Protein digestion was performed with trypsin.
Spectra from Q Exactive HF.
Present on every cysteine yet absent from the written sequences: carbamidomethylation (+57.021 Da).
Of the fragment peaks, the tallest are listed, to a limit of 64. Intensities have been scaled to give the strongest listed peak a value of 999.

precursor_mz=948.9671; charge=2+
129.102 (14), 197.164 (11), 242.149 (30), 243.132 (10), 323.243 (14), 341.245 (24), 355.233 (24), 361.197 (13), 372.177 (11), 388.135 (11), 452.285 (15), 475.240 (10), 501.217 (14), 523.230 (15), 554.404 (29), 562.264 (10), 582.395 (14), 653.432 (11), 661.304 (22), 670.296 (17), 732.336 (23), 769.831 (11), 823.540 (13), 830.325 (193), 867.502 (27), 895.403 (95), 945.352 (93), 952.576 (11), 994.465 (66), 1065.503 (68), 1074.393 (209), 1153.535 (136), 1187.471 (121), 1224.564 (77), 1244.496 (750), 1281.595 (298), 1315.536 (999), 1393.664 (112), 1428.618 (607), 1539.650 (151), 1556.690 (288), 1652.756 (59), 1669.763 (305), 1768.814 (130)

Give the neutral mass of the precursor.
The expression (m/z − 1.00728) × 2 evaluates to 1895.920 Da.

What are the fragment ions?
242.149 int(LQ) | 243.132 int(IE) | 323.243 b3-H2O | 355.233 int(LQL) | 452.285 b4-NH3 | 523.230 y4 | 554.404 a5 | 582.395 b5 | 653.432 b6 | 670.296 y5 | 769.831 y13-H2O++ | 823.540 b8 | 830.325 y6 | 945.352 y7 | 952.576 b9 | 1074.393 y8 | 1187.471 y9 | 1244.496 y10 | 1315.536 y11 | 1428.618 y12 | 1539.650 y13-NH3 | 1556.690 y13 | 1669.763 y14 | 1768.814 y15

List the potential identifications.
KVLQLAGIEDCFTCSR [very high]

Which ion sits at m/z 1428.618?
m/z: 1428.618 | Ion: y12 | Description: the last 12 residues (LAGIEDCFTCSR), charge 1+

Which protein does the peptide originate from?
Small ribosomal subunit protein uS5 (PPAR00522_LOCUS13820, A0A7S0V6W1, Polytomella parva), residues 191 to 206.

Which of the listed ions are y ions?
y4, y5, y6, y7, y8, y9, y10, y11, y12, y13, y14 and y15.